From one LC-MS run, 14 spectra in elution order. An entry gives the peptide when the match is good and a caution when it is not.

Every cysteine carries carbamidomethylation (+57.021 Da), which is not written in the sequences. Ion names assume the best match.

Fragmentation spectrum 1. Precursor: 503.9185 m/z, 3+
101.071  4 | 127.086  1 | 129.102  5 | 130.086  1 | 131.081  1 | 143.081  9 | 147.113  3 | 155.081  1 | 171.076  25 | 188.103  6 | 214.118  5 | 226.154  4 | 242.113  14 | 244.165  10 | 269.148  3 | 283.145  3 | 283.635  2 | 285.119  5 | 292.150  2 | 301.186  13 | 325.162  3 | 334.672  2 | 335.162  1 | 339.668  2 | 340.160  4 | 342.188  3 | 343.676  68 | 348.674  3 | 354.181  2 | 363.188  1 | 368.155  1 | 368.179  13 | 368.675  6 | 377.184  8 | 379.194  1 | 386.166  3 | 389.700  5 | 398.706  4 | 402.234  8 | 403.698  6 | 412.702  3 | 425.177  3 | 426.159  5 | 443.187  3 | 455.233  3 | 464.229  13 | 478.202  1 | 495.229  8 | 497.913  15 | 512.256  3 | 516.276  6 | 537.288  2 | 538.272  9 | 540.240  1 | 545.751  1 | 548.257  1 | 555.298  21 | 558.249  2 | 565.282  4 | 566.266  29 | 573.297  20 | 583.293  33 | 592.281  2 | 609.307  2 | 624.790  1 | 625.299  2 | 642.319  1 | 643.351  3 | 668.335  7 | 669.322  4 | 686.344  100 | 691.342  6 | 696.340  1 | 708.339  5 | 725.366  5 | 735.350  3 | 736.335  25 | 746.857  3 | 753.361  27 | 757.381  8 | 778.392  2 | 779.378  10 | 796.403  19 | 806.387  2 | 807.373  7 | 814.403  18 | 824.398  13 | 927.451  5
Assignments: 101.071 Q immonium | 334.672 b6-H2O++ | 335.162 b6-NH3++ | 343.676 b6++ | 368.179 y6-H2O++ | 368.675 y6-NH3++ | 377.184 y6++ | 379.194 b7++ | 403.698 y7-H2O++ | 412.702 y7++ | 443.187 int(QAQD) | 478.202 int(QDHP) | 497.913 parent-H2O+++ | 625.299 y5 | 668.335 b6-H2O | 669.322 b6-NH3 | 686.344 b6 | 735.350 y6-H2O | 736.335 y6-NH3 | 753.361 y6 | 757.381 b7 | 806.387 y7-H2O | 807.373 y7-NH3 | 824.398 y7
Sequences that fit: {"GDEKKQAQDHPTR": "25%", "none of these": "75%"}

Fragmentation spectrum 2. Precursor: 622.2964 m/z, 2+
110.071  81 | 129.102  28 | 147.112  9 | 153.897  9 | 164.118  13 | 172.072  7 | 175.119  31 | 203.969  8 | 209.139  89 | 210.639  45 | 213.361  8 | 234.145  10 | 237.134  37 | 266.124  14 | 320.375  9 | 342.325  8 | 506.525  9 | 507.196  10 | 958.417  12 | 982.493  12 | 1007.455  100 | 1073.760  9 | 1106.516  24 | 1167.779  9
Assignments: 110.071 H immonium | 175.119 y1 | 209.139 a2 | 237.134 b2 | 1007.455 y8 | 1106.516 y9
Sequences that fit: {"HVSTQQCLDR": "70%", "none of these": "30%"}

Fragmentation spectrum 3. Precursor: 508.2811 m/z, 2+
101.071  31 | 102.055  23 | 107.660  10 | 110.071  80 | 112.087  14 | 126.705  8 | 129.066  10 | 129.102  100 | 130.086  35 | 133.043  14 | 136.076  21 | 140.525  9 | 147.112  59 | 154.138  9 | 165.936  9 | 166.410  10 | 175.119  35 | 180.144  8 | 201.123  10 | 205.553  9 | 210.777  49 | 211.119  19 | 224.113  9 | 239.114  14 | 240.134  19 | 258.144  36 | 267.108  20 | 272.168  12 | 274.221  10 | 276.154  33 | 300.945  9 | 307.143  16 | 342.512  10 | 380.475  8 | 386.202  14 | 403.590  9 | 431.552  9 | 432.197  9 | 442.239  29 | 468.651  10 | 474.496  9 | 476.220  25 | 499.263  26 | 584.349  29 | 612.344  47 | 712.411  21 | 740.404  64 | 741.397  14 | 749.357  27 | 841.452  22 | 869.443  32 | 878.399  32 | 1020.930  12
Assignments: 101.071 Q immonium | 102.055 E immonium | 112.087 R-NH3 immonium | 129.102 y1-H2O | 130.086 y1-NH3 | 147.112 y1 | 211.119 b2-NH3 | 258.144 y2-H2O | 276.154 y2 | 386.202 y3-H2O | 442.239 b4 | 499.263 b5 | 584.349 a6 | 612.344 b6 | 712.411 a7 | 740.404 b7 | 841.452 a8 | 869.443 b8
Sequences that fit: {"ARVDGLQEK": "90%"}
Formula: C42H74N14O15 | Theoretical neutral mass: 1014.5458 Da | Intensity explained: 52% | Backbone bonds with an ion: 5 of 8 | Protein: Spectrin alpha chain, non-erythrocytic 1-like (LOC116308157, A0A6P8J9G7) | Order not fixed by the main ion series: A1-D4

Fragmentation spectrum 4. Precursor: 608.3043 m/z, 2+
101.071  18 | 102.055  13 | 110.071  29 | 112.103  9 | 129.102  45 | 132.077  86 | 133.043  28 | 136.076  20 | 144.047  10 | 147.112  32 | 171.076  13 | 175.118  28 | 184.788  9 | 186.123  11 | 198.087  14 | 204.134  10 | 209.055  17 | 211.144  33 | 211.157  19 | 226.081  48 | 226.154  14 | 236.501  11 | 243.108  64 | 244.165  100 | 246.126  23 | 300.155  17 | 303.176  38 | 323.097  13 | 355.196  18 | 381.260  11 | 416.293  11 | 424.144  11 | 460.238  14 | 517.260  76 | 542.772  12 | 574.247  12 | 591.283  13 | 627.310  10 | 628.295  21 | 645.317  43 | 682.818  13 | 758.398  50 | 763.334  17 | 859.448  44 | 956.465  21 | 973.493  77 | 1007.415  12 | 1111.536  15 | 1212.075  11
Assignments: no assignments
Sequences that fit: not identified

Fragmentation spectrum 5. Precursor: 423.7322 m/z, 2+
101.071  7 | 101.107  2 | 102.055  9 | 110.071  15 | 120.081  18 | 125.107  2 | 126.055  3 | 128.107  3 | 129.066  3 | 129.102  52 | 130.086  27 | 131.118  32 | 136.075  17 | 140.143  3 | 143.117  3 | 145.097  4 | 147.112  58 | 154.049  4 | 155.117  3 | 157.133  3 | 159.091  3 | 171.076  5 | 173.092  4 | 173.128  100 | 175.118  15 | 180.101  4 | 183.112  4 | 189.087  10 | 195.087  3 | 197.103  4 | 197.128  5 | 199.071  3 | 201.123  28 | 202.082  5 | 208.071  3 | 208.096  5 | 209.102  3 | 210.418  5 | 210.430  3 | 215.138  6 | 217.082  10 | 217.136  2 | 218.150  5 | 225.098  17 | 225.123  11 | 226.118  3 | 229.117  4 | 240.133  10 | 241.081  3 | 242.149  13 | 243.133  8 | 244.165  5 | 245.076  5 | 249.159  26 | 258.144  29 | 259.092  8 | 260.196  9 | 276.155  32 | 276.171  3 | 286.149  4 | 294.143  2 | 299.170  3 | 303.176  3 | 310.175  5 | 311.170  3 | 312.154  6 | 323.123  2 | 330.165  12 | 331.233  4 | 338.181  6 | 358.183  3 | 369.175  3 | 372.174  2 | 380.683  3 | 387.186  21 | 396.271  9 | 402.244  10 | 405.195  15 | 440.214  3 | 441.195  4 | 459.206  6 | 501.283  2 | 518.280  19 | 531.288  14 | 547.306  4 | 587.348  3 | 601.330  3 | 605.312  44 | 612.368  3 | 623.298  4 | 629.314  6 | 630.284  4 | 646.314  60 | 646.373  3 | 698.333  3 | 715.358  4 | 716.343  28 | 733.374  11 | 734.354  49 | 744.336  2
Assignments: 101.071 Q immonium | 101.107 K immonium | 102.055 E immonium | 129.102 y1-H2O | 130.086 y1-NH3 | 147.112 y1 | 225.123 b2-NH3 | 242.149 b2 | 258.144 y2-H2O | 276.155 y2 | 311.170 b3-H2O | 312.154 b3-NH3 | 330.165 int(SLE) | 358.183 y6-H2O++ | 372.174 int(LEE) | 387.186 y3-H2O | 405.195 y3 | 459.206 int(SLEE) | 518.280 y4 | 605.312 y5 | 715.358 y6-H2O | 716.343 y6-NH3 | 733.374 y6
Sequences that fit: {"LQSLEEK": "95%"}
Formula: C36H63N9O14 | Theoretical neutral mass: 845.4494 Da | Intensity explained: 38% | Backbone bonds with an ion: 6 of 6 | Protein: Uncharacterized protein LOC116291411 (LOC116291411, A0A6P8HFA3) | Order not fixed by the main ion series: none

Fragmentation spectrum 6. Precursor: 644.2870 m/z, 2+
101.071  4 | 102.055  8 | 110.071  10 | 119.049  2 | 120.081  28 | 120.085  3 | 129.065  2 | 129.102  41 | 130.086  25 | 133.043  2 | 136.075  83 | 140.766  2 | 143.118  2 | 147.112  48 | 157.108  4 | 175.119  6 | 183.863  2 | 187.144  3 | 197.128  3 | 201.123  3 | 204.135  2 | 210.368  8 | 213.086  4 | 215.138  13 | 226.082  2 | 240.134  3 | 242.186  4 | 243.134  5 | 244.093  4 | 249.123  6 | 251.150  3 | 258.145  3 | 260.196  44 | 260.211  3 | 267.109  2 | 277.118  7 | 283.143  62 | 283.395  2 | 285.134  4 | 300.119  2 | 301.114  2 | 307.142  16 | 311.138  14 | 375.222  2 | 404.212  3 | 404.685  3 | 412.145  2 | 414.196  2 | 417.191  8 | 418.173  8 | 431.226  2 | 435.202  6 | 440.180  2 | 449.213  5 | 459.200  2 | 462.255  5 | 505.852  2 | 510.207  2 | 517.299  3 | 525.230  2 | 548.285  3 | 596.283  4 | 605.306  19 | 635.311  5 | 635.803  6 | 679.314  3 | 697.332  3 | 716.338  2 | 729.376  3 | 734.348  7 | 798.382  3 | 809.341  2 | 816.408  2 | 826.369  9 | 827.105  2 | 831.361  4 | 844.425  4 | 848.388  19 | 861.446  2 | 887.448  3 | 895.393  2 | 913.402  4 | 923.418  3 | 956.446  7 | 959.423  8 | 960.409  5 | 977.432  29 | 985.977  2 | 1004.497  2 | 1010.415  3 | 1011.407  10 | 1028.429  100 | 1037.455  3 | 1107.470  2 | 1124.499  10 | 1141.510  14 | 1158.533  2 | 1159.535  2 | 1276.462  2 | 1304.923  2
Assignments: no assignments
Sequences that fit: unknown

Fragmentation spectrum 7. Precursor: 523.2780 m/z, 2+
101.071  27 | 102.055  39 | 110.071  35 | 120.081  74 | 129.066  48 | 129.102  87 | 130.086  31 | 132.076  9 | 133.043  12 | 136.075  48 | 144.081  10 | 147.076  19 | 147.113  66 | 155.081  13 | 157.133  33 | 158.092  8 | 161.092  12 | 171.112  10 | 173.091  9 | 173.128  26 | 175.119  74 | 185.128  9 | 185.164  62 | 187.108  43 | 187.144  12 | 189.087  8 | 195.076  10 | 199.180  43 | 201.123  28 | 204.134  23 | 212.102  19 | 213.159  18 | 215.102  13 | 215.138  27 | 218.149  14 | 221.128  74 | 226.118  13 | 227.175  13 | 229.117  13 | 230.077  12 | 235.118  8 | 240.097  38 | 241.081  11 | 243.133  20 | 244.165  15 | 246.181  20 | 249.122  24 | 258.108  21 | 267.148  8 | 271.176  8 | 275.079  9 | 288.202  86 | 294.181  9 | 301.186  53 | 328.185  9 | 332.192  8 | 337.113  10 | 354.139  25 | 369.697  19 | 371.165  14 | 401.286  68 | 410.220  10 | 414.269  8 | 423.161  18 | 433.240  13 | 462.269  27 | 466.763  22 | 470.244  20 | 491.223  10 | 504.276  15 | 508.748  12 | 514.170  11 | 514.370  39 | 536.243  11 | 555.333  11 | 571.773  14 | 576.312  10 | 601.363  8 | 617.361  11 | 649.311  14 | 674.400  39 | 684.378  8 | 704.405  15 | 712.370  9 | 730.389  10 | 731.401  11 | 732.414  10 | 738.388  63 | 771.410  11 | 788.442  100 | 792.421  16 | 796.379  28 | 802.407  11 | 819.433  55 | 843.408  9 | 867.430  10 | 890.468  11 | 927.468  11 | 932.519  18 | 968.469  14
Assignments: 101.071 Q immonium | 102.055 a1 | 133.043 C(cam) immonium | 158.092 y1-NH3 | 175.119 y1 | 240.097 b2-H2O | 241.081 b2-NH3 | 258.108 b2 | 271.176 y2-NH3 | 288.202 y2 | 354.139 b3-H2O | 401.286 y3 | 514.170 b4-H2O | 514.370 y4 | 674.400 y5 | 771.410 y6-NH3 | 788.442 y6
Sequences that fit: {"EQNCLIIR": "98%"}
Formula: C43H76N14O14S | Theoretical neutral mass: 1044.5386 Da | Intensity explained: 26% | Backbone bonds with an ion: 6 of 7 | Protein: Heat shock protein HSP 90-alpha-like (LOC116301725, A0A6P8IJR4) | Order not fixed by the main ion series: E1-Q2

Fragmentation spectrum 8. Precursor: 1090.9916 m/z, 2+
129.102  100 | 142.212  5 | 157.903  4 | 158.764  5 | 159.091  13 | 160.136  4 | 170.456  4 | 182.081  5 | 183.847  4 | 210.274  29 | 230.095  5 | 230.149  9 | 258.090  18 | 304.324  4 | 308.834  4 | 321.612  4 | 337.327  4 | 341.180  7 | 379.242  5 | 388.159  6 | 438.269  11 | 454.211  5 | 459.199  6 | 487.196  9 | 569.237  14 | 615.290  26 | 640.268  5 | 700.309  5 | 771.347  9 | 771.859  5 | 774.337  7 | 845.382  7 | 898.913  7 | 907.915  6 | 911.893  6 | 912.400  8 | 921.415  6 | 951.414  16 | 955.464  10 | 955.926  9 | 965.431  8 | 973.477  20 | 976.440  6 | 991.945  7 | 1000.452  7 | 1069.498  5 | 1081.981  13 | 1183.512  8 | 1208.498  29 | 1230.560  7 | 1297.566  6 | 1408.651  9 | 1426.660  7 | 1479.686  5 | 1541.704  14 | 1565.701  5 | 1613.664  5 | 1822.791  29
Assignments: no assignments
Sequences that fit: no confident match

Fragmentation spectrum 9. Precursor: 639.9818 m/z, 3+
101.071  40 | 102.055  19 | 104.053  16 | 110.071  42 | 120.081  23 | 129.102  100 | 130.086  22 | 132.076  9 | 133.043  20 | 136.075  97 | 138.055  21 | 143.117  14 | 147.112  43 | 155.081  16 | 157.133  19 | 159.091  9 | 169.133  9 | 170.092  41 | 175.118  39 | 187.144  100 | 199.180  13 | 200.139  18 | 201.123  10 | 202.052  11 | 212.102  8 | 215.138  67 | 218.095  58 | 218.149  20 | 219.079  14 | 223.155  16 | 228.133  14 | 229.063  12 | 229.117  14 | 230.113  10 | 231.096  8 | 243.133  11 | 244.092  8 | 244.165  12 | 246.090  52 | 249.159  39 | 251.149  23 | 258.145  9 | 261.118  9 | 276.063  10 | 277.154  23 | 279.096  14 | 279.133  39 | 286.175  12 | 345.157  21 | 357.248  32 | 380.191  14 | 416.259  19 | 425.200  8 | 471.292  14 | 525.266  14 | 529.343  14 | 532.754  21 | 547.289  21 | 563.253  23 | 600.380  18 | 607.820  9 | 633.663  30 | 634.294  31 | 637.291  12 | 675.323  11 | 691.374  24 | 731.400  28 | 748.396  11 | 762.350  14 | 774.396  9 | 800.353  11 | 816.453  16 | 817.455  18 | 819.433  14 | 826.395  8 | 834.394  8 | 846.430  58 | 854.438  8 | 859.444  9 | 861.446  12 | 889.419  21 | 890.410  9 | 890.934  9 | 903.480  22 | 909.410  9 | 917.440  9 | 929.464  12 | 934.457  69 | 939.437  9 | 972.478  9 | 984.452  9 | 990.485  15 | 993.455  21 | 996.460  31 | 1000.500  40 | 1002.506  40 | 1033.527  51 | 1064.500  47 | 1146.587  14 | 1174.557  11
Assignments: 101.071 Q immonium | 102.055 E immonium | 110.071 H immonium | 129.102 y1-H2O | 130.086 y1-NH3 | 133.043 C(cam) immonium | 136.075 Y immonium | 147.112 y1 | 200.139 y2-H2O | 201.123 y2-NH3 | 218.149 y2 | 223.155 a2 | 251.149 b2 | 380.191 b3 | 637.291 b5 | 800.353 b6 | 834.394 y13++ | 861.446 y7 | 890.934 y14++ | 972.478 y8-H2O | 990.485 y8
Sequences that fit: {"HLEEQYKECLEQIAK": "95%"}
Formula: C83H132N22O28S | Theoretical neutral mass: 1916.9302 Da | Intensity explained: 25% | Backbone bonds with an ion: 9 of 14 | Protein: 2-oxoisovalerate dehydrogenase subunit alpha (LOC116306359, A0A6P8IXV6) | Order not fixed by the main ion series: E4-Q5, C9-I13
Likely co-fragmented peptide: NMVDQGYNPLK (2+), giving 246.090 b2 | 345.157 b3 | 357.248 y3 | 471.292 y4 | 691.374 y6 | 819.433 y7 | 934.457 y8 | 1033.527 y9

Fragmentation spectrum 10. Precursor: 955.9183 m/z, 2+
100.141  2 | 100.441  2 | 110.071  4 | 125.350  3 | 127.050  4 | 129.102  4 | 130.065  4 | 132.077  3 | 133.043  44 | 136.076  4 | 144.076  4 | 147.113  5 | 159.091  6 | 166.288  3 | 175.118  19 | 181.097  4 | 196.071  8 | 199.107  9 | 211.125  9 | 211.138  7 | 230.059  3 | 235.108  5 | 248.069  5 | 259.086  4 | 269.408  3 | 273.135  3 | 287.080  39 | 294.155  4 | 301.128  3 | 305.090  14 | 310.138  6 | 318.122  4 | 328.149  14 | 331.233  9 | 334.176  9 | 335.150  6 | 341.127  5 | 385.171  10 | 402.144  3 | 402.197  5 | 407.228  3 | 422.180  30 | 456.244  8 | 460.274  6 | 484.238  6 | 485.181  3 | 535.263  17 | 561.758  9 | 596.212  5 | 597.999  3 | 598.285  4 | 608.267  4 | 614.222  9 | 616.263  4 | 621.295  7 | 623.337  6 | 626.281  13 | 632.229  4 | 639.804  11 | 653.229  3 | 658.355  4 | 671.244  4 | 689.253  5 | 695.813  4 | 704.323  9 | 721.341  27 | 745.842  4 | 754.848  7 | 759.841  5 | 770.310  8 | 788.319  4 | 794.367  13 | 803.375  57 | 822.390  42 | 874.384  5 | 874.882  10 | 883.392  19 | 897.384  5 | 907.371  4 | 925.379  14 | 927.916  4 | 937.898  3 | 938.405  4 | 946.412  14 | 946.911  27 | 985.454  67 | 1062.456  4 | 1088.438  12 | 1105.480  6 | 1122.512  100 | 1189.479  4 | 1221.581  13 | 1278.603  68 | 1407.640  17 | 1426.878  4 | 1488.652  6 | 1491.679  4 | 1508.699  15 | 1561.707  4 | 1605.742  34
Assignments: no assignments
Sequences that fit: not identified

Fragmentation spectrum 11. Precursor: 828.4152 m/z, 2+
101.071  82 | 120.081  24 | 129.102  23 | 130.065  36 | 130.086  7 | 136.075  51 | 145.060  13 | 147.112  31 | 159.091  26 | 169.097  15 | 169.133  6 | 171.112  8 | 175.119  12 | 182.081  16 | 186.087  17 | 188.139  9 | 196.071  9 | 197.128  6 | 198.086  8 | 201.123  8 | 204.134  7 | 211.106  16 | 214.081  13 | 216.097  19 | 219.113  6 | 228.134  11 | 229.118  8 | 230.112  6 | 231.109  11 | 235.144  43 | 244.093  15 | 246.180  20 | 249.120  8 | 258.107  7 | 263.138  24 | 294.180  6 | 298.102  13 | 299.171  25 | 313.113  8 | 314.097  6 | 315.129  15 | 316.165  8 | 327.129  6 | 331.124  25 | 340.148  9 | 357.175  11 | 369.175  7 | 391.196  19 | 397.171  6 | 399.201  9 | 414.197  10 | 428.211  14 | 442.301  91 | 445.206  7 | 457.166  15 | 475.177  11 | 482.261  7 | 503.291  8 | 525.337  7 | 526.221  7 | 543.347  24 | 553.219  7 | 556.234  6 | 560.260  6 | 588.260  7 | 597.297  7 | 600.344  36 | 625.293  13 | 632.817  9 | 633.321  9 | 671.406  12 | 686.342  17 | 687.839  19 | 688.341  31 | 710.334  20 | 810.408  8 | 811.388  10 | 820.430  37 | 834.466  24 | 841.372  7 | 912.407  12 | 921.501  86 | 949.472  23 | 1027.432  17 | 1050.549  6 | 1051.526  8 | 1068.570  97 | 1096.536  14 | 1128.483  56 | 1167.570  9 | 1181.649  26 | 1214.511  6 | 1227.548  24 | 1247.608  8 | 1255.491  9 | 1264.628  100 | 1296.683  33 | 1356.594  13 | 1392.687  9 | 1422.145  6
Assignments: no assignments
Sequences that fit: not identified
A peptide near this m/z would explain some peaks: YVQPAFEGYPTLNR (2+), giving 175.119 y1 | 263.138 b2 | 391.196 b3 | 503.291 y4 | 600.344 y5 | 820.430 y7 | 949.472 y8 | 1096.536 y9 | 1264.628 y11 | 1392.687 y12

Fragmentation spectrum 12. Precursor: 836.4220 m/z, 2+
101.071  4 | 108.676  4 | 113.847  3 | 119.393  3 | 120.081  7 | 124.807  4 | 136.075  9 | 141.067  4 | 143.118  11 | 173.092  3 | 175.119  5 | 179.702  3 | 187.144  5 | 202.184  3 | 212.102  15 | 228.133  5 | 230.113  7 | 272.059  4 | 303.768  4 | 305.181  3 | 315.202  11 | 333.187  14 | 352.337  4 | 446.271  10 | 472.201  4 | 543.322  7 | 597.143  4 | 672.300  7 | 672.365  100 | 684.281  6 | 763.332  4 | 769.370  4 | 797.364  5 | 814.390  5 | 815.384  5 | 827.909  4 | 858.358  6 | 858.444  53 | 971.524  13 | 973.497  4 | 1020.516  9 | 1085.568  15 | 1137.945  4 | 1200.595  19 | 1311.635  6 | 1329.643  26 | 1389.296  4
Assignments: no assignments
Sequences that fit: unassigned

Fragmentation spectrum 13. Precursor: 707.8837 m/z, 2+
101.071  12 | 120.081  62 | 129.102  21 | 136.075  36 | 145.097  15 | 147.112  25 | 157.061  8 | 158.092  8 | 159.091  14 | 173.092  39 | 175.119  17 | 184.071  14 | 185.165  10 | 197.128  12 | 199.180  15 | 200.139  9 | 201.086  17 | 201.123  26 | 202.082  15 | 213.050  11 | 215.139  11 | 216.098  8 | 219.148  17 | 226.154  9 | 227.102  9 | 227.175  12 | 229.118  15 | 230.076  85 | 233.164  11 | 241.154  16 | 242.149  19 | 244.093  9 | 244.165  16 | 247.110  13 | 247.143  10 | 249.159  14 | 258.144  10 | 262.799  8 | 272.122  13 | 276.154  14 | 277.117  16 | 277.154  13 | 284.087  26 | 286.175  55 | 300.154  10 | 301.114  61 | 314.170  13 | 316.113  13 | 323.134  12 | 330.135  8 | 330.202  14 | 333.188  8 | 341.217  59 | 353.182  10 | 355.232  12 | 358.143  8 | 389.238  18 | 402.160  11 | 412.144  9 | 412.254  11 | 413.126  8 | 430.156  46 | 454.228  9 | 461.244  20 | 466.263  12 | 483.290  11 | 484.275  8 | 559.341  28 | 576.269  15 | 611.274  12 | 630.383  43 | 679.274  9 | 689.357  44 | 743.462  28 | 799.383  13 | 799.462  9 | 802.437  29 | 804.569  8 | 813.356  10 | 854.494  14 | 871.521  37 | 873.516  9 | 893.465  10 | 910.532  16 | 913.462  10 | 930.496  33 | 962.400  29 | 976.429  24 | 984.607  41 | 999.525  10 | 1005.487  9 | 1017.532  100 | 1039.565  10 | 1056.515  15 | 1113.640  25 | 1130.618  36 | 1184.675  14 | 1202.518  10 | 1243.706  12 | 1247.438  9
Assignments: 101.071 Q immonium | 129.102 y1-H2O | 147.112 y1 | 202.082 a2 | 213.050 b2-NH3 | 230.076 b2 | 242.149 int(LAG) | 258.144 y2-H2O | 276.154 y2 | 284.087 b3-NH3 | 301.114 b3 | 314.170 int(AEI) | 316.113 int(DAE) | 355.232 int(IQL) | 389.238 y3 | 402.160 a4 | 412.144 b4-H2O | 413.126 b4-NH3 | 430.156 b4 | 484.275 int(EIQL) | 559.341 y5 | 630.383 y6 | 743.462 y7 | 854.494 y8-NH3 | 871.521 y8 | 984.607 y9 | 1113.640 y10 | 1184.675 y11
Sequences that fit: {"NDAEIQLAGLLEK with an M+1 precursor": "90%"}
Formula: C61H104N16O22 | Theoretical neutral mass: 1412.7511 Da | Intensity explained: 35% | Backbone bonds with an ion: 10 of 12 | Order not fixed by the main ion series: N1-D2, G9-L10

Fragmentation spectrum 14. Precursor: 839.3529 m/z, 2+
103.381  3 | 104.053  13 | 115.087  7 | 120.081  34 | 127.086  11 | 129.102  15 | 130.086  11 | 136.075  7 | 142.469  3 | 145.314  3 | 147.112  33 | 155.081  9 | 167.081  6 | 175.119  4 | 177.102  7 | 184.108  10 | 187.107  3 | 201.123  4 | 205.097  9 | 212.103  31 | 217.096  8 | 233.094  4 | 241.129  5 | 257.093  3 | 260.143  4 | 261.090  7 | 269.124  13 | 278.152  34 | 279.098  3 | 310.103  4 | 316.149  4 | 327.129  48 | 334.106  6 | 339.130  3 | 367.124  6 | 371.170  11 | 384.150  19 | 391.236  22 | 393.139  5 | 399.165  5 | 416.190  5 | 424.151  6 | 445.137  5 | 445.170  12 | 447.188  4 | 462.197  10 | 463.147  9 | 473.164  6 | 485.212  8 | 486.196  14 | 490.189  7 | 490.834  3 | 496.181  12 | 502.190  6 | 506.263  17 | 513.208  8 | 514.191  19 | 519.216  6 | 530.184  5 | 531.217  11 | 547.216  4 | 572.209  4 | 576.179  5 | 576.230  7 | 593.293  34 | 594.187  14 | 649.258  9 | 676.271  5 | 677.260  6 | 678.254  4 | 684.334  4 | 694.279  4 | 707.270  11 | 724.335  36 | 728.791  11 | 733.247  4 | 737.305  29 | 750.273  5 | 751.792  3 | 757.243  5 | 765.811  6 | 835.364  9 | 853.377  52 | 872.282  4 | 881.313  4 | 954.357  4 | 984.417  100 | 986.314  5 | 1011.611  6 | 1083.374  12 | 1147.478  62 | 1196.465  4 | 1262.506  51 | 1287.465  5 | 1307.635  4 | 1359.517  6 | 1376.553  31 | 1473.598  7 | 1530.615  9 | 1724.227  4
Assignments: no assignments
Sequences that fit: unidentified

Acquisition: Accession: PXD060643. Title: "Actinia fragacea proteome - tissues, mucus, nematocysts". The origin of the sample is Actinia fragacea. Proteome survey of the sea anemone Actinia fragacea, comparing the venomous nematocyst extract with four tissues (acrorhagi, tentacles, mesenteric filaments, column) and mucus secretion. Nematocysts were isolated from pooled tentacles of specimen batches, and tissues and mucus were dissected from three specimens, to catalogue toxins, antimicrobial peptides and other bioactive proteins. Experimental condition: material: nematocysts; extract: SDT buffer protein extract, trypsin digest. Cleavage enzyme: trypsin. Data acquired on Q Exactive HF.